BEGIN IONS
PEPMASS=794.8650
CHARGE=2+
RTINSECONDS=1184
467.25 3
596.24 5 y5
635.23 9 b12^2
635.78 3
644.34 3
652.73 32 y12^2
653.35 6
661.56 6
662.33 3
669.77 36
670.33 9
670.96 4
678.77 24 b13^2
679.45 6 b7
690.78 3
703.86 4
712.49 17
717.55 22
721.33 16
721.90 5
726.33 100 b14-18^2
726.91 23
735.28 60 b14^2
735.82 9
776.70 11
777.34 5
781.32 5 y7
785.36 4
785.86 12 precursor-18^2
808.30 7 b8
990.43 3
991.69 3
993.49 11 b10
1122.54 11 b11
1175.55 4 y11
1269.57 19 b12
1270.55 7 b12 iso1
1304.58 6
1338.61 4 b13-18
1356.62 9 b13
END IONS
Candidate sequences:
1. ADVQAHGEGQEFSIT, 99%
Modifications: none
Monoisotopic mass: 1587.7165 Da
Explained intensity: 62%
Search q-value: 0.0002
From protein: Inter-alpha-trypsin inhibitor heavy chain H1 (ITIH1, P19827)
Protein positions: 525-539
Stretches of unproven order: A1-V3, A5-G7, G9-Q10

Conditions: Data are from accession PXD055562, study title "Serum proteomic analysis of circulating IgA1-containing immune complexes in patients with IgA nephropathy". In terms of species, the sample is from Homo sapiens. Sample details: material: blood serum; extract: monomeric IgA1 fraction. The proteins were cleaved with trypsin. Tandem mass spectra were obtained on LTQ Orbitrap Velos. MS2 resolution: low (0.5 m/z tolerance).